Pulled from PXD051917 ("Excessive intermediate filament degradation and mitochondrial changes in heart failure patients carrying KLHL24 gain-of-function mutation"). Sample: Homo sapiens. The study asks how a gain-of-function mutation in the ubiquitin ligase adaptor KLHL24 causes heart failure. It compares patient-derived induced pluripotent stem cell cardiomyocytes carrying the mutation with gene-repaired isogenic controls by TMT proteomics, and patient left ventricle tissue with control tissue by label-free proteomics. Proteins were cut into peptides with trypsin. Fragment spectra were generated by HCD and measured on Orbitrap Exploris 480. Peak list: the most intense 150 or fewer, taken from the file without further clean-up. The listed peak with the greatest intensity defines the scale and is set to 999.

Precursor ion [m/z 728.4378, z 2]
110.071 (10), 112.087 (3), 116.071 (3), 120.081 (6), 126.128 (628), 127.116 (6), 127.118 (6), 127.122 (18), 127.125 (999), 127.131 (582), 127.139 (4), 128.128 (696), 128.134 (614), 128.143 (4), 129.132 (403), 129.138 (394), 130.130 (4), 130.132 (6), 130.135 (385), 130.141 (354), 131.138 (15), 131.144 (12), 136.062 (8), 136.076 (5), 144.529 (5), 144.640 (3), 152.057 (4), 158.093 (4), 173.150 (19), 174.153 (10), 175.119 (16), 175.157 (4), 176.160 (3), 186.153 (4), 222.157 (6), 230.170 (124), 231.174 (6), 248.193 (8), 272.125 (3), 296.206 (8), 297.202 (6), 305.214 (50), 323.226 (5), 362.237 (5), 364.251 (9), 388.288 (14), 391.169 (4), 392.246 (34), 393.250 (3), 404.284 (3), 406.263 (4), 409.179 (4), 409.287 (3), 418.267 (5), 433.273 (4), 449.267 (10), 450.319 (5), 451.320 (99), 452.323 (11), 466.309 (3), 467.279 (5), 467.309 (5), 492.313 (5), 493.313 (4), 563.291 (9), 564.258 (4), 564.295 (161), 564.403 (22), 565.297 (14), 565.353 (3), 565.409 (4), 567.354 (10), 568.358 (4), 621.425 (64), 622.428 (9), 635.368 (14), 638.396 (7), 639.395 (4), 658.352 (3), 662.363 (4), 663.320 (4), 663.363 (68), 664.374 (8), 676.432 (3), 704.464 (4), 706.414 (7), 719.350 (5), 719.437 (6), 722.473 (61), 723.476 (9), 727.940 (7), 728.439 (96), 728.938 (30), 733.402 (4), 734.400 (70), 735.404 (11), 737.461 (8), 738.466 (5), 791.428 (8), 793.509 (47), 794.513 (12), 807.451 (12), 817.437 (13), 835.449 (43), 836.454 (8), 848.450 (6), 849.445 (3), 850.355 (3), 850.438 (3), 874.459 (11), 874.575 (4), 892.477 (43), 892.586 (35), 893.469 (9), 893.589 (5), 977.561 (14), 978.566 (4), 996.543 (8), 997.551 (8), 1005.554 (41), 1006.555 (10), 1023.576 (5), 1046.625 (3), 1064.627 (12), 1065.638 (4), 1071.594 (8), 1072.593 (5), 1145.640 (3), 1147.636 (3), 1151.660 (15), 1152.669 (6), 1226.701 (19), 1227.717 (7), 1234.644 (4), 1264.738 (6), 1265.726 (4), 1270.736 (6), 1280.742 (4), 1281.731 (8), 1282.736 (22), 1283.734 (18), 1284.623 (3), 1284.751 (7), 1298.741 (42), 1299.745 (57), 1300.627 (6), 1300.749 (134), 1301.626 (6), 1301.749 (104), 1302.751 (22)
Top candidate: (+304.21)-SGDVATGLK(+304.21) (confident, 99%)
Mods: a TMTpro tag on the N-terminus and a TMTpro tag on K9 | Error: +1.4 ppm | Bonds covered: 8 of 8 | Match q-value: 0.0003 | Taxon: Homo sapiens | Measured neutral mass: 1454.861 Da
What each peak is:
mz,ion
126.128,tag reporter
127.118,tag reporter
127.122,tag reporter
127.125,tag reporter
127.131,tag reporter
127.139,tag reporter
128.128,tag reporter
128.134,tag reporter
128.143,tag reporter
129.132,tag reporter
129.138,tag reporter
130.130,tag reporter
130.132,tag reporter
130.135,tag reporter
130.141,tag reporter
131.138,tag reporter
131.144,tag reporter
272.125,GDV internal
305.214,cleaved tag
364.251,a1+
392.246,b1+
393.250,b1+ isotope
449.267,b2+
451.320,y1+
452.323,y1+ isotope
564.295,b3+
564.403,y2+
565.297,b3+ isotope
565.409,y2+ isotope
621.425,y3+
622.428,y3+ isotope
635.368,a4+
663.363,b4+
704.464,y4-H2O+
719.437,p-H2O++
722.473,y4+
723.476,y4+ isotope
728.439,p++
728.938,p++ isotope
734.400,b5+
735.404,b5+ isotope
793.509,y5+
794.513,y5+ isotope
807.451,a6+
817.437,b6-H2O+
835.449,b6+
836.454,b6+ isotope
874.459,b7-H2O+
874.575,y6-H2O+
892.477,b7+
892.586,y6+
893.589,y6+ isotope
977.561,a8+
978.566,a8+ isotope
1005.554,b8+
1006.555,b8+ isotope
1046.625,y8-H2O+
1064.627,y8+
1065.638,y8+ isotope